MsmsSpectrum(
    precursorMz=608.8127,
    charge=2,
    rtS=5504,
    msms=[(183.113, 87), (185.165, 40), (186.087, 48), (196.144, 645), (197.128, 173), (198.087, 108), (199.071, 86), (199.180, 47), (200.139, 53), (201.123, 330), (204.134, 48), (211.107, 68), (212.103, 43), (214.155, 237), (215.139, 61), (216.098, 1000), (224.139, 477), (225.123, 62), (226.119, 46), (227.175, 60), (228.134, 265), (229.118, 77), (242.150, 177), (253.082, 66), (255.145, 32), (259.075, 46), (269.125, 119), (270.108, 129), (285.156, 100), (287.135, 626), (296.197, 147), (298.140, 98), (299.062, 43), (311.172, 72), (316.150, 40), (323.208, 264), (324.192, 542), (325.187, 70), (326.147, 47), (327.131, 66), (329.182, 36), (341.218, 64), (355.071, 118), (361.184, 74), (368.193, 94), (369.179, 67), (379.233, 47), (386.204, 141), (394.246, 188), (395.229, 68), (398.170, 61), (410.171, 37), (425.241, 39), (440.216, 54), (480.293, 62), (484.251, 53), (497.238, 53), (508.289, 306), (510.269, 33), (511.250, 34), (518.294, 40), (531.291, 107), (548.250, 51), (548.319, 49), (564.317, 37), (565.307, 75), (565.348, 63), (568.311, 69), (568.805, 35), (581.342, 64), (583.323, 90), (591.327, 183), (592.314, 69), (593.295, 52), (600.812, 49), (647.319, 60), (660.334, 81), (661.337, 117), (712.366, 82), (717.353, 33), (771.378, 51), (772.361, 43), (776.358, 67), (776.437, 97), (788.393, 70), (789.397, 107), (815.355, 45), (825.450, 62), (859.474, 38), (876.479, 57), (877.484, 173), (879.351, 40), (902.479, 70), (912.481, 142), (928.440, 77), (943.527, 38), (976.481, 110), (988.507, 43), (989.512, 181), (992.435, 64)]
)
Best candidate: DLSLQEGIGER
Match confidence: highly likely
Mods: none | Formula: C50H85N15O20 | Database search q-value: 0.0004 | Species: Chlorobaculum tepidum | Order not shown by the fragments: D1-L2, G7-I8, G9-R11
Interpreted peaks:
201.123,a2
211.107,b2-H2O
229.118,b2
287.135,y2-NH3
298.140,b3-H2O
316.150,b3
361.184,y3
531.291,y5
660.334,y6
788.393,y7
988.507,y9
Probably mixed in: QLSLEVEM(+15.99)PR [z=2] - b2 242.150, b3 329.182, y4 548.250, y5 647.319, y6 776.358, y8 976.481

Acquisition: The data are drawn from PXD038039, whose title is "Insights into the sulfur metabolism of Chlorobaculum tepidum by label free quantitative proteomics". The biological material was derived from Chlorobaculum tepidum TLS. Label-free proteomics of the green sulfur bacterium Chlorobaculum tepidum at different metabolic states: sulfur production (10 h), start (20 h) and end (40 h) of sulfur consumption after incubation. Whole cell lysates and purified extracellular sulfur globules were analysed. Experimental condition: material: whole cell lysate; time: 40 hours post incubation. Cleavage enzyme: trypsin. The spectra were recorded with HCD fragmentation.